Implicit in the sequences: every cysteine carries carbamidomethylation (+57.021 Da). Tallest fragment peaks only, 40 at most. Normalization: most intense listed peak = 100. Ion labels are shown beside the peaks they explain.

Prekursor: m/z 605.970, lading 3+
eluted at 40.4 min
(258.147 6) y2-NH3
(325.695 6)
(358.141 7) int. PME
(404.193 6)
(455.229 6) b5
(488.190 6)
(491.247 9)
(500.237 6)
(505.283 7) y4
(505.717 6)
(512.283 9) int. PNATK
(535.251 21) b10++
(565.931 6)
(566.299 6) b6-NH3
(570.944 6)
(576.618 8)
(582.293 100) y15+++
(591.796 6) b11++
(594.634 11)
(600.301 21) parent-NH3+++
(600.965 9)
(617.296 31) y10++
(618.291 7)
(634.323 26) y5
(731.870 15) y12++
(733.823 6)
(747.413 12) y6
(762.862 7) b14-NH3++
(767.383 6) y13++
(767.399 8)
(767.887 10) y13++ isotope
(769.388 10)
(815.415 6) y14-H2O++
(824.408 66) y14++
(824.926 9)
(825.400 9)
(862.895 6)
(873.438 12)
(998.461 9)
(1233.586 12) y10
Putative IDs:
  APNATKPMEEIEMVQK: secure
PTMs: none
Bonds covered: 9 of 15
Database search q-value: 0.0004
Measured neutral mass: 1814.888 Da

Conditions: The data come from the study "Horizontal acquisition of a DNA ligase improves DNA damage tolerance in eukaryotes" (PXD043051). The sample comes from Adineta vaga. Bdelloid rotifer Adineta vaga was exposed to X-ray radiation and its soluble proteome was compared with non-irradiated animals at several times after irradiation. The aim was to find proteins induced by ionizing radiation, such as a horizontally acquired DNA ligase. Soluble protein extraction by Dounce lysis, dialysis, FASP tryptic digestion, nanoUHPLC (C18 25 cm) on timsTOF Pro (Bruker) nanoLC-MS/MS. Sample details: material: whole animal soluble protein extract. Proteins were digested with trypsin. Measurements were performed with timsTOF Pro as the instrument.